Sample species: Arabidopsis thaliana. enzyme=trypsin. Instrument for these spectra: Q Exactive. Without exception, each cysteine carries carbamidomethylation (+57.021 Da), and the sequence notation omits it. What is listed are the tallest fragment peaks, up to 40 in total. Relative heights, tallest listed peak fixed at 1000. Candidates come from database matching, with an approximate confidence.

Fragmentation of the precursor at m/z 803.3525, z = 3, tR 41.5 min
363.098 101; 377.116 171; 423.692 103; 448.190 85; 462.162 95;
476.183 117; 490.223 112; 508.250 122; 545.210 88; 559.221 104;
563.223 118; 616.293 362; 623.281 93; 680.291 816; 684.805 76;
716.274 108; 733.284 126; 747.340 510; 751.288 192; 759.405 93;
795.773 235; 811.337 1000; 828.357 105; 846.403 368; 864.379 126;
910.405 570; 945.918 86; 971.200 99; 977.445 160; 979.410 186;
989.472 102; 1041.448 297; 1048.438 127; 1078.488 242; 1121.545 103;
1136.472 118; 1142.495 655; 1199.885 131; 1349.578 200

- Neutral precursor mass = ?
  The neutral mass is 2407.036 Da, from (m/z − 1.00728) × 3.

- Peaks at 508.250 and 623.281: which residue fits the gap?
  The separation is 115.031, consistent with aspartate (D) at residue mass 115.027.

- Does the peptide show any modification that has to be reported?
  Yes. Mods: oxidation on M20.

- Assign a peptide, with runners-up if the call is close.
  1) CSDVSTTIDSSLTMVMGDDM(ox)VK	99%

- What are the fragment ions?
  [(363.098, "b3+"), (462.162, "b4+"), (508.250, "y4+"), (616.293, "y6-CH4SO+"), (623.281, "y5+"), (680.291, "y6+"), (733.284, "b7-H2O+"), (747.340, "y7-CH4SO+"), (751.288, "b7+"), (811.337, "y7+"), (846.403, "y8-CH4SO+"), (864.379, "b8+"), (910.405, "y8+"), (977.445, "y9-CH4SO+"), (979.410, "b9+"), (1041.448, "y9+"), (1048.438, "b10-H2O+"), (1142.495, "y10+"), (1349.578, "b13-H2O+")]

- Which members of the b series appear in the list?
  b3, b4, b7, b8 and b9.

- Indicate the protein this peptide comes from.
  Glyceraldehyde-3-phosphate dehydrogenase GAPB, chloroplastic (GAPB, P25857), residues 371 to 392 (other genes whose proteins hold it: 2).

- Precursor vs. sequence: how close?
  By calculation the m/z is 803.3494, which means an error of +3.9 ppm.